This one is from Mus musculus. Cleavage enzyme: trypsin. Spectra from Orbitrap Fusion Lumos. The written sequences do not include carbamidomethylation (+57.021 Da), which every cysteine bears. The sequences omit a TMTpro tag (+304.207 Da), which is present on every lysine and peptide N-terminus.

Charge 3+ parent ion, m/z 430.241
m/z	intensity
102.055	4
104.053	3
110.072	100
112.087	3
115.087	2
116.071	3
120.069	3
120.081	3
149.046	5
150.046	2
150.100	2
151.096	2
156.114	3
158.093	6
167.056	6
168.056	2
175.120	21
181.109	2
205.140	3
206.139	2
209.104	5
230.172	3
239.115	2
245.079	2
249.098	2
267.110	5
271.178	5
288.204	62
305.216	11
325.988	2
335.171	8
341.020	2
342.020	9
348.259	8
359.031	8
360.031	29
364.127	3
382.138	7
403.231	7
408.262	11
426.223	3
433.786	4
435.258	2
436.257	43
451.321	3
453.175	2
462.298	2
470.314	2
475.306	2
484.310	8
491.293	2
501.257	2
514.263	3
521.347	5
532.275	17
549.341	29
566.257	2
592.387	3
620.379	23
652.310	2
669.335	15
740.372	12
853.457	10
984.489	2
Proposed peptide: MLAHEDLR
How sure: near certain
Next best: -
Modified residues: only the fixed ones | Chemical formula: C49[13C]7H94N14[15N]2O16S | Calculated mass: 1287.6930 Da | Intensity explained: 77% | Bond coverage: 7 of 7 | Observed mass: 1287.701 Da
Fragment matches: immonium E at 102.055, immonium M at 104.053, immonium H at 110.072, immonium R-NH3 at 112.087, y(1)-NH3 at 158.093, y(1) at 175.120, int AH-CO at 181.109, int AH at 209.104, int HE-CO at 239.115, int ED at 245.079, int HE-H2O at 249.098, int HE at 267.110, y(2)-NH3 at 271.178, y(2) at 288.204, intact tag at 305.216, y(5)^2 at 335.171, int HED-H2O at 364.127, int HED at 382.138, y(3) at 403.231, a(1) at 408.262, b(1) at 436.257, int AHED at 453.175, b(6)^2 at 501.257, y(4)-H2O at 514.263, a(2) at 521.347, y(4) at 532.275, b(2) at 549.341, a(3) at 592.387, b(3) at 620.379, y(5)-NH3 at 652.310, y(5) at 669.335, y(6) at 740.372, y(7) at 853.457